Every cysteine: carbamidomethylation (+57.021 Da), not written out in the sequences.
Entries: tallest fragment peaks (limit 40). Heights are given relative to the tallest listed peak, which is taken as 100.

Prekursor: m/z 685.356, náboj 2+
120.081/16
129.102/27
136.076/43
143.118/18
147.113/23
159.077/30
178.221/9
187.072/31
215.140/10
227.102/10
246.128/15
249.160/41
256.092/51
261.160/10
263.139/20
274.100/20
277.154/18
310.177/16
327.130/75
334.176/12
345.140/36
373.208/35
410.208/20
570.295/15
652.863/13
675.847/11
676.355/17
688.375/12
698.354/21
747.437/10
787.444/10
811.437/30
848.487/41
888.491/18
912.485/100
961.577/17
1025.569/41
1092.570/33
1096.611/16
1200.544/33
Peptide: DASAITLQM(+15.99)LYK (prob. 99%)
Mods: oxidation on M9
Elemental formula: C60H100N14O20S
Calculated monoisotopic mass: 1368.6959 Da
Share of listed intensity explained: 75%
Cleavage: one end was not made by the enzyme
Interpreted peaks:
912.485  y7
327.130  b4-H2O
256.092  b3-H2O
136.076  Y immonium
848.487  y7-CH4SO
1025.569  y8
249.160  internal-LY-CO
345.140  b4
373.208  internal-SAIT
187.072  b2
811.437  y6
159.077  a2
129.102  y1-H2O
147.113  y1
698.354  y5
274.100  b3
277.154  internal-LY
961.577  y8-CH4SO
676.355  precursor-H2O++
310.177  y2
1096.611  y9
570.295  y4
747.437  y6-CH4SO
215.140  internal-IT

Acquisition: Sample conditions: run type: standard; material: synthetic tryptic peptide pool. Measured on Orbitrap Fusion ETD (HCD). Material: synthetic peptides.